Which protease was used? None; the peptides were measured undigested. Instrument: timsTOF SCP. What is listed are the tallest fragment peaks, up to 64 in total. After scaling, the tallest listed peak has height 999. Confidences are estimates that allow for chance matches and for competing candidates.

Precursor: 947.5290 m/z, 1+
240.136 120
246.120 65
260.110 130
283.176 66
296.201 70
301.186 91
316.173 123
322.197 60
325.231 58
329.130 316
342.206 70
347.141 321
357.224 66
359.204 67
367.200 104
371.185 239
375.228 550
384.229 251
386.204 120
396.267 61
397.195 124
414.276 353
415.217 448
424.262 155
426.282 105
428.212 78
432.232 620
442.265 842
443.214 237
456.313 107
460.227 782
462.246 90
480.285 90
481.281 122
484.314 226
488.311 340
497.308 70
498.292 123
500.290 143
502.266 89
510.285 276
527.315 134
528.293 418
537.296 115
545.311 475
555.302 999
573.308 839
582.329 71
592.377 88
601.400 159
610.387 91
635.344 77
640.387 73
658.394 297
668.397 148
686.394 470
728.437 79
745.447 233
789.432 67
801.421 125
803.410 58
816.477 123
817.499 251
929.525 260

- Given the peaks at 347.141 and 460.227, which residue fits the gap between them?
  Measured gap 113.086 versus residue mass 113.084: a match to leucine or isoleucine (L/I).

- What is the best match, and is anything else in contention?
  MAGSLLLDK (secure, 98%)

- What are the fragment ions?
  - b6-H2O, 555.302
- b6, 573.308
- b5, 460.227
- a5, 432.232
- y3, 375.228
- a6, 545.311
- b7, 686.394
- y4, 488.311
- b4, 347.141
- b4-H2O, 329.130
- a7, 658.394
- p-H2O, 929.525
- y7, 745.447
- y5, 601.400
- b7-H2O, 668.397
- b3, 260.110
- b8, 801.421
- y8, 816.477
- y7-NH3, 728.437
- internal LLD, 342.206

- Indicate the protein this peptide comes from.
  Cytoplasmic FMR1-interacting protein 1 (CYFIP1, Q7L576), residues 717 to 725.

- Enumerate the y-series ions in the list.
  y3, y4, y5, y7 and y8.

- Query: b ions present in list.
  b3, b4, b5, b6, b7 and b8.

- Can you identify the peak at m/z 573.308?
  m/z 573.308 is b6: the first 6 residues (MAGSLL), charge 1+.